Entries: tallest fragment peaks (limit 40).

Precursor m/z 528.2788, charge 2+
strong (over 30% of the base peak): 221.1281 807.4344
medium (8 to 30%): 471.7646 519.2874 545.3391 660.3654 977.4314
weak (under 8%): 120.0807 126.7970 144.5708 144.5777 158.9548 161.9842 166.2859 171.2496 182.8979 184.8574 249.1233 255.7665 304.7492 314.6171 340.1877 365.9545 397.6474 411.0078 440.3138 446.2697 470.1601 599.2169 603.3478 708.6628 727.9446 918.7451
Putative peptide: TFFDVSALR
Reliability: 99%
Theoretical neutral mass: 1054.5447 Da
Fragment annotation:
120.0807: imm(F)
221.1281: a2
249.1233: b2
446.2697: y4
545.3391: y5
660.3654: y6
807.4344: y7

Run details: The sample is from Arabidopsis thaliana. Conditions of this sample: strain: Col-0; extract: anti-YFP co-immunoprecipitate. Digested with trypsin. For these measurements the instrument was Q Exactive. Charge deconvolution was applied to those fragments whose charge was readable.